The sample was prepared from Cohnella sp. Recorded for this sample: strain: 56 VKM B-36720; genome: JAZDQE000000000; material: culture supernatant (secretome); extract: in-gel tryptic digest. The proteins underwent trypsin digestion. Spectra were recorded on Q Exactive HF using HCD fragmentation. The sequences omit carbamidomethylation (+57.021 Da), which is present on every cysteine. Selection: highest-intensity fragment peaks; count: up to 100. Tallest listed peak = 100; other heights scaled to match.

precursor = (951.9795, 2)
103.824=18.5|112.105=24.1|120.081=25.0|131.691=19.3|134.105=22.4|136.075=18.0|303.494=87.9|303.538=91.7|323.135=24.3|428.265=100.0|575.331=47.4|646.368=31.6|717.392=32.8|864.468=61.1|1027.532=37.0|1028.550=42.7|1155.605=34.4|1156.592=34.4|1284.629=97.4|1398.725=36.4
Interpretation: EAASFIEQYFAAFPGVR
ID confidence: 99%
Monoisotopic mass: 1901.9312 Da
Bond coverage: 8 of 16
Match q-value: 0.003
Order not fixed by the main ion series: E1-I6, P14-R17
Peak identities: 120.081 -> imm(F) | 136.075 -> imm(Y) | 428.265 -> y4+ | 575.331 -> y5+ | 646.368 -> y6+ | 717.392 -> y7+ | 864.468 -> y8+ | 1027.532 -> y9+ | 1155.605 -> y10+ | 1284.629 -> y11+